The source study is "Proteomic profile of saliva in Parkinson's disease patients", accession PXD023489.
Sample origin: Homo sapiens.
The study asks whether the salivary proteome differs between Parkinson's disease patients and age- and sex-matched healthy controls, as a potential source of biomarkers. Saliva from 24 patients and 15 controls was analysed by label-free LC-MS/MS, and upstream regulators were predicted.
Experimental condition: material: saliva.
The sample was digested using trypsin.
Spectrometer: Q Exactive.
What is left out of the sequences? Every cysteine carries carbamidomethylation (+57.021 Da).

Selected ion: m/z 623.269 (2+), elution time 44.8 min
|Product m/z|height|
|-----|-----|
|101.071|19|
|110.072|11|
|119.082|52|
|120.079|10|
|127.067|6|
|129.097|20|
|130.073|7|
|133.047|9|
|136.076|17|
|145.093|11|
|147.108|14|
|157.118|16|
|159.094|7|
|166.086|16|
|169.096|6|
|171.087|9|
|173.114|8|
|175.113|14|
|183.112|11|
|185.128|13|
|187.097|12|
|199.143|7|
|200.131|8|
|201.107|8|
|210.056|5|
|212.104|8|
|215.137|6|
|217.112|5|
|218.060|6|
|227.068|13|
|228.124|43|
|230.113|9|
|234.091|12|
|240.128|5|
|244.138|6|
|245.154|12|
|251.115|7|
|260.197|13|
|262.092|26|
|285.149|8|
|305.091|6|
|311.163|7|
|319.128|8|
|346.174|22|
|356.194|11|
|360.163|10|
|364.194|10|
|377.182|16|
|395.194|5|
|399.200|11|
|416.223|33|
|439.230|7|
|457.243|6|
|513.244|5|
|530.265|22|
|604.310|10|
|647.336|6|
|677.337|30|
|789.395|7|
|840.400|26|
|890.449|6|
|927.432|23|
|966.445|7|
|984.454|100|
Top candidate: TCGSYFNPGSR (high)
Formula: C52H76N16O18S; Calculated mass: 1244.5244 Da; Matched intensity: 35%; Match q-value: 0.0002; Neutral mass: 1244.523 Da; Peptide ends: one end was not made by the enzyme; Order not shown by the fragments: T1-C2, P8-R11
Annotated peaks:
416.223	y4
530.265	y5
677.337	y6
840.400	y7
927.432	y8
984.454	y9
244.138	y2-H2O
399.200	y4-NH3
513.244	y5-NH3
966.445	y9-H2O
234.091	a2
305.091	internal-CGS
120.079	imm(F)
136.076	imm(Y)